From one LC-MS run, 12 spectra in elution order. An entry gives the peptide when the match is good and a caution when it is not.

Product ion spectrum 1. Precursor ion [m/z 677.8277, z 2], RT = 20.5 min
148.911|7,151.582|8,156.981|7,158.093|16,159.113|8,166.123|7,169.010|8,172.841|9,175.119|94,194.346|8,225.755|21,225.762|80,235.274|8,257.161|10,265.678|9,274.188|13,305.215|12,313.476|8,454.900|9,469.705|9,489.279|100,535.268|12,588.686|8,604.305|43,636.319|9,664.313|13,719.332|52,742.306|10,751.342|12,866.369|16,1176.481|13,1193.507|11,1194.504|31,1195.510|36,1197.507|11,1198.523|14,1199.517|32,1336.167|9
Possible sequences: {"[TMTpro]-SEDDDQSVR": "moderate, 75%"}
Observed mass: 1353.641 Da
Explained peaks: y1-17 at 158.09, y1 at 175.12, y2-17 at 257.16, y2 at 274.19, whole tag at 305.22, y4 at 489.28, y5 at 604.31, b3 at 636.32, y6 at 719.33, b4 at 751.34, b5 at 866.37

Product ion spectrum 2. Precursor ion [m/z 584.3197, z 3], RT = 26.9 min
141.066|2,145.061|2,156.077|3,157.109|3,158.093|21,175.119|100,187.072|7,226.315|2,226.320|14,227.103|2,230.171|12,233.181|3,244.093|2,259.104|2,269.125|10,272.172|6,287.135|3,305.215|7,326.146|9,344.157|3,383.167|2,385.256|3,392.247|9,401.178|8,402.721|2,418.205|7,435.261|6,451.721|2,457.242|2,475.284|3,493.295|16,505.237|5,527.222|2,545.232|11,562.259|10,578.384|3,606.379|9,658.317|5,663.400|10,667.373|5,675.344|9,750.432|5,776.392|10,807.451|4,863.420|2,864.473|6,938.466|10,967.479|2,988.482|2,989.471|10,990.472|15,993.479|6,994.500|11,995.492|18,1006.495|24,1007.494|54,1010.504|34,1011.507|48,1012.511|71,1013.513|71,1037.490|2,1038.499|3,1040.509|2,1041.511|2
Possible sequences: {"[TMTpro]-STLGSSRGPVSENR": "strong, 90%"}
Mods: a TMTpro tag on the N-terminus; Formula: C65[13C]7H124N22[15N]2O26; Precursor mass error: +4.5 ppm; Observed mass: 1749.937 Da; Stretches of unproven order: S6-V10, E12-N13
Explained peaks: y1-18 at 157.11, y1-17 at 158.09, y1 at 175.12, whole tag at 305.22, b1 at 392.25, y3-17 at 401.18, y3 at 418.21, b2-18 at 475.28, b2 at 493.30, y4 at 505.24, a3 at 578.38, b3 at 606.38, b4 at 663.40, b11^2 at 667.37, b5 at 750.43

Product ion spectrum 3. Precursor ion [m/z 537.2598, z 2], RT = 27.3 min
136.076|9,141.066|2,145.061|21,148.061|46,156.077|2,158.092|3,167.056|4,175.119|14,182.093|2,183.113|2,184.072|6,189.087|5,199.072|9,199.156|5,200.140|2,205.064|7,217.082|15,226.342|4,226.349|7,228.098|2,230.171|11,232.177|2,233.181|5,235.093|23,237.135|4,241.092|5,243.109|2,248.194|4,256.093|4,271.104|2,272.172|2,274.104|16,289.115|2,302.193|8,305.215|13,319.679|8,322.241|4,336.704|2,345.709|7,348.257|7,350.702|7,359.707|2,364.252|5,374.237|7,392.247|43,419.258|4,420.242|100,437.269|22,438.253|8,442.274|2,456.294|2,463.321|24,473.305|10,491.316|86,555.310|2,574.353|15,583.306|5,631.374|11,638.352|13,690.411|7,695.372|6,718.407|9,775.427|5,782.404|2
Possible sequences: {"[TMTpro]-SVM[Oxidation]GSGSE": "strong, 90%"}
Mods: a TMTpro tag on the N-terminus and oxidation on M3; Formula: C36[13C]7H73N9[15N]2O18S; Precursor mass error: +1.8 ppm; Observed mass: 1072.505 Da; Stretches of unproven order: none
Explained peaks: internal GS at 145.06, y1 at 148.06, internal M[Oxidation]G at 205.06, y2-18 at 217.08, y2 at 235.09, y3-18 at 274.10, internal GSGS at 289.12, whole tag at 305.22, a1 at 364.25, b1 at 392.25, a2 at 463.32, b2-18 at 473.31, b2 at 491.32, b3-64 at 574.35, b4-64 at 631.37, b3 at 638.35, b4 at 695.37, b5-64 at 718.41, b6-64 at 775.43, b5 at 782.40

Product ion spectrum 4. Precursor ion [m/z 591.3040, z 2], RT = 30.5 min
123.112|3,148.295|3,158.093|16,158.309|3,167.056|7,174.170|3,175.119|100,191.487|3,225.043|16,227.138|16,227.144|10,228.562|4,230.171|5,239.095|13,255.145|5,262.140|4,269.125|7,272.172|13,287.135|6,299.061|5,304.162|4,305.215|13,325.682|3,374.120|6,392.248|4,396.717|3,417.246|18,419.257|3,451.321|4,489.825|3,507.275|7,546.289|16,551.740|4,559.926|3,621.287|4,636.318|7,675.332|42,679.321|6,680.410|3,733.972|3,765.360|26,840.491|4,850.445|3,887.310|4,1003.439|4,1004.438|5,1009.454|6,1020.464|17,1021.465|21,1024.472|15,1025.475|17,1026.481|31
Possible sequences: {"[TMTpro]-SDEELER": "moderate, 70%", "[TMTpro]-SDEEIER": "very weak, 15%"}
These differ only by I and L, which have the same mass.
Observed mass: 1180.593 Da
Explained peaks, assuming the first: y1-17 at 158.09, y1 at 175.12, y2-17 at 287.14, y2 at 304.16, whole tag at 305.22, internal DEE at 374.12, b1 at 392.25, y3 at 417.25, b2 at 507.28, y4 at 546.29, b3 at 636.32, y5 at 675.33, b4 at 765.36

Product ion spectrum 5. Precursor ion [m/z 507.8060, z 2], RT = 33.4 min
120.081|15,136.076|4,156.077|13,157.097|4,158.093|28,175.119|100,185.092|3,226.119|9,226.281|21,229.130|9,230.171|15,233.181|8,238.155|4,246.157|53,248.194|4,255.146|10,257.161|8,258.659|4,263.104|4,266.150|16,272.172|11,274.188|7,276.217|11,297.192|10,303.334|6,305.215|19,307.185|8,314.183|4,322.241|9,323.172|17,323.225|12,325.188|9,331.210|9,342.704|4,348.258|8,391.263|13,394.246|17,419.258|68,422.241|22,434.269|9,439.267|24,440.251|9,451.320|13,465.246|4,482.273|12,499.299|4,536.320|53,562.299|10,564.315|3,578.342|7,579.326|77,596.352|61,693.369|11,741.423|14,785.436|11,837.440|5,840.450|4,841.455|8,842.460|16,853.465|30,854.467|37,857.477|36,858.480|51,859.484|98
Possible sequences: {"[TMTpro]-NPPAGVR": "moderate, 80%"}
Observed mass: 1013.597 Da
Explained peaks: y1-17 at 158.09, y1 at 175.12, internal PAG at 226.12, y2-17 at 257.16, internal PPA at 266.15, y2 at 274.19, whole tag at 305.22, y3-17 at 314.18, internal PPAG at 323.17, internal PAGV at 325.19, y3 at 331.21, a1 at 391.26, b1 at 419.26, internal PPAGV at 422.24, y5-17 at 482.27, y5 at 499.30, y6-17 at 579.33, y6 at 596.35, b5 at 741.42

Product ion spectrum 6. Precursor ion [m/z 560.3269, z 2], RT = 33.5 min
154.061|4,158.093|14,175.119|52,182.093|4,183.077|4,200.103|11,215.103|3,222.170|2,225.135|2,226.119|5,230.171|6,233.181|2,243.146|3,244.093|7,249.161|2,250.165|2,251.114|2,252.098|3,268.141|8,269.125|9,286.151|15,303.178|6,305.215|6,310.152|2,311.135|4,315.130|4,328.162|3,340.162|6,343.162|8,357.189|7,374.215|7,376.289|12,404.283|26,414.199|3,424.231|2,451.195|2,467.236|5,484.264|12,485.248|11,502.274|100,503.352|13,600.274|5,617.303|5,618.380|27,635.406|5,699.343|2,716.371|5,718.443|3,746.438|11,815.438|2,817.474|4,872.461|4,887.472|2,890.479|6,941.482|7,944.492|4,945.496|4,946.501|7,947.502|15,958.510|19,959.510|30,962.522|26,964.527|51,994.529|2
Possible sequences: {"[TMTpro]-VVDQAQR": "strong, 90%"}
Mods: a TMTpro tag on the N-terminus; Formula: C41[13C]7H83N13[15N]2O15; Precursor mass error: +2.1 ppm; Observed mass: 1118.639 Da; Stretches of unproven order: none
Explained peaks: y1-17 at 158.09, y1 at 175.12, internal QA at 200.10, internal VD at 215.10, internal DQ at 244.09, y2-17 at 286.15, y2 at 303.18, whole tag at 305.22, internal DQA at 315.13, internal QAQ at 328.16, internal VDQ at 343.16, y3-17 at 357.19, y3 at 374.22, a1 at 376.29, b1 at 404.28, internal VDQA at 414.20, y4-18 at 484.26, y4-17 at 485.25, y4 at 502.27, b2 at 503.35, y5-17 at 600.27, y5 at 617.30, b3 at 618.38, y6-17 at 699.34, y6 at 716.37, a4 at 718.44, b4 at 746.44, b5 at 817.47

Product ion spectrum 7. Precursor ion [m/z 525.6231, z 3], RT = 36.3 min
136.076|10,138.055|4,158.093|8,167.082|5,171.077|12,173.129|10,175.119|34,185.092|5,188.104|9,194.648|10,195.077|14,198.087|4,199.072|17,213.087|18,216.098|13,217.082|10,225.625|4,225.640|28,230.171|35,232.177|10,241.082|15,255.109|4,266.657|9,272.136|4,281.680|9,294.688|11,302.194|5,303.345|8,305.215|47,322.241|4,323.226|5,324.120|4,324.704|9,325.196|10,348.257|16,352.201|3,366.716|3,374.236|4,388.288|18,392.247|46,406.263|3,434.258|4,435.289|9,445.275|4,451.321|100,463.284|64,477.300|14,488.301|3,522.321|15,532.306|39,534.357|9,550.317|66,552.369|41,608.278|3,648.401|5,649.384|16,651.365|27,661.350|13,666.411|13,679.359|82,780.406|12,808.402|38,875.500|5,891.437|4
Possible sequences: {"[TMTpro]-SASEETNTK[TMTpro]": "very strong, 99%"}
Mods: a TMTpro tag on the N-terminus and a TMTpro tag on K9; Formula: C53[13C]14H113N13[15N]4O25; Precursor mass error: +1.9 ppm; Observed mass: 1573.847 Da; Stretches of unproven order: none
Explained peaks: internal TN-28 at 188.10, internal TN-18 at 198.09, internal SE-18 at 199.07, internal TN at 216.10, internal SE at 217.08, whole tag at 305.22, y3-18^2 at 324.70, y3-17^2 at 325.20, b1 at 392.25, a2 at 435.29, b2-18 at 445.28, y1 at 451.32, b2 at 463.28, a3 at 522.32, b3-18 at 532.31, y2-18 at 534.36, b3 at 550.32, y2 at 552.37, y3-18 at 648.40, y3-17 at 649.38, a4 at 651.37, b4-18 at 661.35, y3 at 666.41, b4 at 679.36, a5 at 780.41, b5 at 808.40, b6-18 at 891.44

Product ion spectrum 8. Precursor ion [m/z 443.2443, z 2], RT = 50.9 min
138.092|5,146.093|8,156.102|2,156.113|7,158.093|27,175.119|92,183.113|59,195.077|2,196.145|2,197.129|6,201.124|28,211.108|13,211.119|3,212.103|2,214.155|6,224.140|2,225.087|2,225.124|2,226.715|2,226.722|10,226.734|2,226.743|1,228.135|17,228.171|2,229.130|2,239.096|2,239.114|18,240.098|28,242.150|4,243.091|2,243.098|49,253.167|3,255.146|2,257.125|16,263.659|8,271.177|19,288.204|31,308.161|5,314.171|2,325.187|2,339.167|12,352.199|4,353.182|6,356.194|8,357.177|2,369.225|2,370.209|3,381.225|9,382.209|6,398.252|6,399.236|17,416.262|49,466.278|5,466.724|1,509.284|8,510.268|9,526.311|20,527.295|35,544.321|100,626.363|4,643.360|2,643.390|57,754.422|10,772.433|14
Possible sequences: {"[Acetyl]-AEVQQLR": "very strong, 98%"}
Mods: acetylation on the N-terminus; Formula: C37H64N12O13; Precursor mass error: +2.8 ppm; Observed mass: 884.474 Da; Stretches of unproven order: none
Explained peaks: y1-17 at 158.09, y1 at 175.12, internal QL-28 at 214.16, b2-18 at 225.09, internal VQ at 228.14, internal QQ-28 at 229.13, internal QL at 242.15, b2 at 243.10, internal QQ at 257.13, y2-17 at 271.18, y2 at 288.20, a3 at 314.17, internal EVQ-18 at 339.17, internal VQQ at 356.19, internal EVQ at 357.18, internal QQL at 370.21, y3-18 at 398.25, y3-17 at 399.24, y3 at 416.26, y4-18 at 526.31, y4-17 at 527.30, y4 at 544.32, y5-17 at 626.36, y5 at 643.39, y6-18 at 754.42, y6 at 772.43

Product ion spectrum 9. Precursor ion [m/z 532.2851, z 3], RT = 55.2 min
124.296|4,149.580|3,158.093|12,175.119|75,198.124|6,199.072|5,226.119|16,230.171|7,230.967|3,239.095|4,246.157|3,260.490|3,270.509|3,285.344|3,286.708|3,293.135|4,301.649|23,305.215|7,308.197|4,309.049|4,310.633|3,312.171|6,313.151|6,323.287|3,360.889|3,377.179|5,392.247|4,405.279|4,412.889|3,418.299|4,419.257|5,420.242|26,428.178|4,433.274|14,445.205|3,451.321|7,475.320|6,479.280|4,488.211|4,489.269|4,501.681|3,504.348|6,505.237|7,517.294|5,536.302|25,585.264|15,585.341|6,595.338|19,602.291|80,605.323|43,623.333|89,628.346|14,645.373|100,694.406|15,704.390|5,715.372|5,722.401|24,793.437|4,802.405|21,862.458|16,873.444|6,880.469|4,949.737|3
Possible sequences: {"[TMTpro]-SSGSVASLPQSDR": "very strong, 99%"}
Mods: a TMTpro tag on the N-terminus; Formula: C59[13C]7H112N18[15N]2O25; Precursor mass error: +3.2 ppm; Observed mass: 1593.833 Da; Stretches of unproven order: S11-D12
Explained peaks: y1-17 at 158.09, y1 at 175.12, internal PQ-28 at 198.12, internal PQ at 226.12, y5-17^2 at 293.14, y5^2 at 301.65, whole tag at 305.22, internal PQS at 313.15, y3 at 377.18, b1 at 392.25, internal PQSD at 428.18, b2 at 479.28, y4-17 at 488.21, y4 at 505.24, b3 at 536.30, y5-17 at 585.26, a4 at 595.34, y5 at 602.29, b4-18 at 605.32, b4 at 623.33, a5 at 694.41, b5-18 at 704.39, y6 at 715.37, b5 at 722.40, b6 at 793.44, y7 at 802.41, b7-18 at 862.46, y8 at 873.44, b7 at 880.47

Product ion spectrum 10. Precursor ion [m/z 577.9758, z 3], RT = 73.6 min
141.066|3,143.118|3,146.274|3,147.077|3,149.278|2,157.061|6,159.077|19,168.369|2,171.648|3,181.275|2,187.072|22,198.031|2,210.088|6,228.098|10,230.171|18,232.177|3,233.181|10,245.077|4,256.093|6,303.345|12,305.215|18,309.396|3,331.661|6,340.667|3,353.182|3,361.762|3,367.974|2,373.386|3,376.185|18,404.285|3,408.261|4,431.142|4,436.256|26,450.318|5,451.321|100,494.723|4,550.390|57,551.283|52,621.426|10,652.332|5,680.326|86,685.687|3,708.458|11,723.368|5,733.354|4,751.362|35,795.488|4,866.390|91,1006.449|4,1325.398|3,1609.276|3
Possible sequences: {"[TMTpro]-MDEADASSAVK[TMTpro]": "very strong, 99%"}
Mods: a TMTpro tag on the N-terminus and a TMTpro tag on K11; Formula: C60[13C]14H124N14[15N]4O26S; Precursor mass error: +2.9 ppm; Observed mass: 1730.906 Da; Stretches of unproven order: none
Explained peaks: internal AS-18 at 141.07, internal AS at 159.08, internal AD at 187.07, internal DE at 245.08, whole tag at 305.22, a1 at 408.26, internal DEAD at 431.14, b1 at 436.26, y1 at 451.32, y2 at 550.39, b2 at 551.28, y3 at 621.43, a3 at 652.33, b3 at 680.33, y4 at 708.46, a4 at 723.37, b4-18 at 733.35, b4 at 751.36, y5 at 795.49, b5 at 866.39, b7-18 at 1006.45

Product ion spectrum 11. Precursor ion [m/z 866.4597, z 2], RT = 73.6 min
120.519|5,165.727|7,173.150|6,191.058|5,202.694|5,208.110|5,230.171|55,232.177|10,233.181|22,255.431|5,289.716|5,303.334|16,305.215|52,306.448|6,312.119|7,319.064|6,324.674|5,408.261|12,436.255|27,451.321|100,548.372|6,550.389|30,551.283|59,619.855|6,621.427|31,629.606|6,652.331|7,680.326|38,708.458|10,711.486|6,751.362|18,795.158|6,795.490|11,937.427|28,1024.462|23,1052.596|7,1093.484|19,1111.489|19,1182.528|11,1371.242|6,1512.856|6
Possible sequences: {"[TMTpro]-MDEADASSAVK[TMTpro]": "very strong, 99%"}
Mods: a TMTpro tag on the N-terminus and a TMTpro tag on K11; Formula: C60[13C]14H124N14[15N]4O26S; Precursor mass error: +2.5 ppm; Observed mass: 1730.905 Da; Stretches of unproven order: D5-A6
Explained peaks: whole tag at 305.22, a1 at 408.26, b1 at 436.26, y1 at 451.32, y2 at 550.39, b2 at 551.28, y3 at 621.43, a3 at 652.33, b3 at 680.33, y4 at 708.46, b4 at 751.36, y5 at 795.49, b6 at 937.43, b7 at 1024.46, y8 at 1052.60, b8-18 at 1093.48, b8 at 1111.49, b9 at 1182.53

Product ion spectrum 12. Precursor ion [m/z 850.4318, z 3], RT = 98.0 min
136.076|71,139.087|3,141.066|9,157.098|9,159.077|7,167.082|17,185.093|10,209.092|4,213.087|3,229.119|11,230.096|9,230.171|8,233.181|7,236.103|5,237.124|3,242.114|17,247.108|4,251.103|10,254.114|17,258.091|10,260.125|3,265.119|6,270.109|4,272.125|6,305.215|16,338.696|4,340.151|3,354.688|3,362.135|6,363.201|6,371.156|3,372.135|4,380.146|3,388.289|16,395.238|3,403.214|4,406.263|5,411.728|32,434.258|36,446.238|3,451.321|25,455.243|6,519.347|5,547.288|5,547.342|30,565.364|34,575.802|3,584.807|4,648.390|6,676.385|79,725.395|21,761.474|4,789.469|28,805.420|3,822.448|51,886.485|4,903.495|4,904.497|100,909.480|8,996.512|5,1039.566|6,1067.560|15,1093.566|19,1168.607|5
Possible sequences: {"[TMTpro]-EIEIDYTGTEPSSPC[Carbamidomethyl]NK[TMTpro] isolated at M+1": "strong, 90%"}
Mods: a TMTpro tag on the N-terminus, carbamidomethylation on C15 and a TMTpro tag on K17; Formula: C97[13C]14H176N22[15N]4O39S; Observed mass: 2548.274 Da (M+1 peak); Stretches of unproven order: G8-E10
Explained peaks: imm. Y at 136.08, internal TG-18 at 141.07, internal PS-28 at 157.10, internal TG at 159.08, internal PS-18 at 167.08, internal PS at 185.09, internal ID at 229.12, internal PC[Carbamidomethyl]-28 at 230.10, internal YT-28 at 237.12, internal TGT-18 at 242.11, internal YT-18 at 247.11, internal PSS-18 at 254.11, internal PC[Carbamidomethyl] at 258.09, internal TGT at 260.13, internal YT at 265.12, internal PSS at 272.13, whole tag at 305.22, y3-17^2 at 354.69, internal DYT-18 at 362.14, y3^2 at 363.20, internal PC[Carbamidomethyl]N at 372.14, internal DYT at 380.15, y4-17^2 at 403.21, a1 at 406.26, y4^2 at 411.73, b1 at 434.26, y5-18^2 at 446.24, y1 at 451.32, y5^2 at 455.24, a2 at 519.35, y7^2 at 547.29, b2 at 547.34, y2 at 565.36, a3 at 648.39, b3 at 676.39, y3 at 725.40, a4 at 761.47, b4 at 789.47, y4-17 at 805.42, y4 at 822.45, b5-18 at 886.49, b5 at 904.50, y5 at 909.48, y6 at 996.51, a6 at 1039.57, b6 at 1067.56, y7 at 1093.57, b7 at 1168.61

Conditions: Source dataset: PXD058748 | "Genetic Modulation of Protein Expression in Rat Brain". organism=Rattus norvegicus. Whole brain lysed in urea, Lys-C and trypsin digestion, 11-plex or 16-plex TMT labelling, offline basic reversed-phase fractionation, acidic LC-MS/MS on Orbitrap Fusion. Recorded for this sample: material: whole brain. Digest: trypsin. MS2 spectra: HCD, acquired on Orbitrap Fusion.